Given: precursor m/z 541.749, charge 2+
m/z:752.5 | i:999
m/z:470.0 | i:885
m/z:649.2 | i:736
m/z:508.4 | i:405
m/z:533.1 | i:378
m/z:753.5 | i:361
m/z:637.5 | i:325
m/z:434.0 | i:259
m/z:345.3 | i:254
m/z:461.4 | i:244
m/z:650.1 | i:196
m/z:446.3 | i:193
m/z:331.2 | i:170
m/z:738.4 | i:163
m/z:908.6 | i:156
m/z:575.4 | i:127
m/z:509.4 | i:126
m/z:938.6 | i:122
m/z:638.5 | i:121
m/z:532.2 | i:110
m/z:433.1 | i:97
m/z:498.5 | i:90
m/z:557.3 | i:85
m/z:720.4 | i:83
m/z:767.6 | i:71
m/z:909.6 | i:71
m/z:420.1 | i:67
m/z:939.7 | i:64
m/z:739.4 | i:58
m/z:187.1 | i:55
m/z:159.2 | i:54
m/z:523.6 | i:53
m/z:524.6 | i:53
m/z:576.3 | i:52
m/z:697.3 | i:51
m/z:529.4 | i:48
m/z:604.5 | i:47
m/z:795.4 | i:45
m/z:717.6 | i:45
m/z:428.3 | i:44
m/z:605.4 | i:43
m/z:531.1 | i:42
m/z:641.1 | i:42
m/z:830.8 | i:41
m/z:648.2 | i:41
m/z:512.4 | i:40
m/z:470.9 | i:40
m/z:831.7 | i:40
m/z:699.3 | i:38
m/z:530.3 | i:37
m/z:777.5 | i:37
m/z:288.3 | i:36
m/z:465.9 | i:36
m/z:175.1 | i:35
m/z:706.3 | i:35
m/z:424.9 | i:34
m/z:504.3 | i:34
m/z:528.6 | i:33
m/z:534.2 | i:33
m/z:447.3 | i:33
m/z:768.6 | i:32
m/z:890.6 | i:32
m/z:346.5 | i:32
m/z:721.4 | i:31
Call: SGWDEYGIR, 99%
Modified residues: none; Theoretical neutral mass: 1081.4829 Da; Backbone bonds with an ion: 8 of 8; Protein's organism: Selaginella moellendorffii; Stretches of unproven order: none
Ion assignments: 159.2 is imm(W); 175.1 is y1; 288.3 is y2; 331.2 is b3; 345.3 is y3; 428.3 is b4-H2O; 446.3 is b4; 447.3 is b4 iso1; 470.0 is y7²⁺; 498.5 is y8²⁺; 508.4 is y4; 509.4 is y4 iso1; 533.1 is precursor-H2O²⁺; 557.3 is b5-H2O; 575.4 is b5; 576.3 is b5 iso1; 637.5 is y5; 638.5 is y5 iso1; 720.4 is b6-H2O; 721.4 is b6-H2O iso1; 738.4 is b6; 739.4 is b6 iso1; 752.5 is y6; 753.5 is y6 iso1; 795.4 is b7; 890.6 is b8-H2O; 908.6 is b8; 909.6 is b8 iso1; 938.6 is y7; 939.7 is y7 iso1

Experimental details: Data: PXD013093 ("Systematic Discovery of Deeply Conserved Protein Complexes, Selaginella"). The sample is from Selaginella moellendorffii. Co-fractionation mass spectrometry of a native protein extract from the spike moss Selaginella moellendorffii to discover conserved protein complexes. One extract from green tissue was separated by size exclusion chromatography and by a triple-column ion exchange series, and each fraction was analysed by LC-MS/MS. Sample conditions: run type: fraction series; material: green tissue; extract: native protein extract, size exclusion chromatography; fraction: SEC fraction 26. The peptides result from digestion with trypsin. Data acquired on Orbitrap Fusion Lumos. Fragment m/z values are accurate only to about 0.5.